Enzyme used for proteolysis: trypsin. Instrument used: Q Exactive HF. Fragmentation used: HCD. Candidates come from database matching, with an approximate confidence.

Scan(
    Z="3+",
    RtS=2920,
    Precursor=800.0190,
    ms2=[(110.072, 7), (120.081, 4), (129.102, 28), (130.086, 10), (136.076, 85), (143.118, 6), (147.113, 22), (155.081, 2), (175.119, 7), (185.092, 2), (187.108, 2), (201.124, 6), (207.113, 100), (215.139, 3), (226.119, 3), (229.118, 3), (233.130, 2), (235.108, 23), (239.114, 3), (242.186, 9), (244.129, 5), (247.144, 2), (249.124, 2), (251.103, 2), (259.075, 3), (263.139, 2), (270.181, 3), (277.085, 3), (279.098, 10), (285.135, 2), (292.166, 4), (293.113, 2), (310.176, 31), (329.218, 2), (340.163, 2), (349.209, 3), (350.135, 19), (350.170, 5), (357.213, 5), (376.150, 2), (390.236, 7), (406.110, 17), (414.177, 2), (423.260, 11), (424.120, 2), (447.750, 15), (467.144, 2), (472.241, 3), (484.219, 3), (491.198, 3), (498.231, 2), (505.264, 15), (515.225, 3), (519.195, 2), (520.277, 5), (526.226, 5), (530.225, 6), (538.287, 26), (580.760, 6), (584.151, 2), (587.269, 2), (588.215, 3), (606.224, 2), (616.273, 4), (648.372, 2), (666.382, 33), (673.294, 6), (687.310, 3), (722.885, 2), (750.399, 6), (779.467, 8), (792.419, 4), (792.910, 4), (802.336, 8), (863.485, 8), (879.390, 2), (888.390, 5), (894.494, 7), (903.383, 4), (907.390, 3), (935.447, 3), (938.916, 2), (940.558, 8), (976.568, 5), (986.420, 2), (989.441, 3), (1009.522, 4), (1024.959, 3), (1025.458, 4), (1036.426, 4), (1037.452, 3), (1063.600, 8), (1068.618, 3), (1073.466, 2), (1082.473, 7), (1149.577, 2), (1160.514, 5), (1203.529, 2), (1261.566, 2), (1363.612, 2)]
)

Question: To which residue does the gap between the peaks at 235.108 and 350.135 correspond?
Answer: gap=115.027; residue=aspartate (D); residue mass=115.027

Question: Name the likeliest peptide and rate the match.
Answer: AYDATTHFETTC(+47.98)DDIKDIYK - good

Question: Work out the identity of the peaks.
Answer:
ion	m/z
y1	147.113
y2	310.176
y3	423.260
y4	538.287
y5	666.382
y6	779.467
y6++	390.236
y7	894.494
y7++	447.750
y8	1009.522
y8++	505.264
y9	1160.514
y9++	580.760
y10	1261.566
y14++	888.390
y15++	938.916
y16++	989.441
y17++	1024.959
y18++	1082.473
b2	235.108
b3	350.135
b8	907.390
y1-H2O	129.102
y1-NH3	130.086
y2-H2O	292.166
y4-H2O	520.277
y5-H2O	648.372
y11-NH3++	673.294
y14-H2O++	879.390
y18-H2O++	1073.466
a2	207.113
internal-DI-CO	201.124
internal-DI	229.118
internal-TH	239.114
internal-IK	242.186
internal-KD	244.129
internal-YD-CO	251.103
internal-YD	279.098
internal-HF	285.135
internal-TTH	340.163
internal-DIK	357.213
internal-HFE	414.177
internal-DDIK	472.241
internal-THFE	515.225
imm(H)	110.072
imm(F)	120.081
imm(Y)	136.076
y17++ iso1	1025.458

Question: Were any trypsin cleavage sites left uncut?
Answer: n = 1; after K16.

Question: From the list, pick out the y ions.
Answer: y1, y2, y3, y4, y5, y6, y7, y8, y9, y10, y14, y15, y16, y17 and y18.

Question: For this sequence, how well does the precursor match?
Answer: Calculated m/z 800.0179 implies an error of +1.4 ppm.